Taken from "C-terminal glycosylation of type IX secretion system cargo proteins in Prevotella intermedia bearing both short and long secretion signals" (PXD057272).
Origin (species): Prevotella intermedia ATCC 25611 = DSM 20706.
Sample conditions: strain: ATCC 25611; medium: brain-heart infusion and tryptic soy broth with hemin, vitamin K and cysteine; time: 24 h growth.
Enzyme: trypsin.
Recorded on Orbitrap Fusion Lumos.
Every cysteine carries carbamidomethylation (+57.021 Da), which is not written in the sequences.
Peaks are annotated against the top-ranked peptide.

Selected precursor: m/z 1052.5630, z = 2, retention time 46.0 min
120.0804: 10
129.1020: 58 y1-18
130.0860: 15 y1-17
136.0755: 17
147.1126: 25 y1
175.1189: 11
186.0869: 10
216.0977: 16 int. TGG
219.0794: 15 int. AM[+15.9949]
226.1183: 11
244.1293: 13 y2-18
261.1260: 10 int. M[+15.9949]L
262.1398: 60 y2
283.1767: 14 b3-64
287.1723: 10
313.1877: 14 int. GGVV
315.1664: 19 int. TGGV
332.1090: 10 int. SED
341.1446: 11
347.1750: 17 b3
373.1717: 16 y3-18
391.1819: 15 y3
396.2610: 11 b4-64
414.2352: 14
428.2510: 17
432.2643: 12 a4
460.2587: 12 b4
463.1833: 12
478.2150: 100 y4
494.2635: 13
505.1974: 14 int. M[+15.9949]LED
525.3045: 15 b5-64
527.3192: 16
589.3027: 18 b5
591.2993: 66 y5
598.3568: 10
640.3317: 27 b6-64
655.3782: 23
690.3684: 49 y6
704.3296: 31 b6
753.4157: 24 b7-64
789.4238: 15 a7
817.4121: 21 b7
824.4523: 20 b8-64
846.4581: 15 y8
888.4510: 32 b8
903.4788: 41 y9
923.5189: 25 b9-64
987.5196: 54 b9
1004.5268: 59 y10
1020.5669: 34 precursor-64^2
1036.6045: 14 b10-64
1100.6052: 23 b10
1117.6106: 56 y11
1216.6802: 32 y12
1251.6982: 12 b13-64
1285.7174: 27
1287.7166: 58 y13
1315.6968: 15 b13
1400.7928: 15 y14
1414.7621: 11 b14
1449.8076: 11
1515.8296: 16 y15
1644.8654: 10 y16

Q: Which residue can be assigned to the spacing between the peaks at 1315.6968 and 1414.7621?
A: The residue matching the gap of 99.0653 is valine (V), residue mass 99.0684.

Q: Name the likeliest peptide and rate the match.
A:
1. KAM[+15.9949]LEDIAVLTGGVVISEDK | 0.99

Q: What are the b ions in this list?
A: b3, b4, b5, b6, b7, b8, b9, b10, b13 and b14.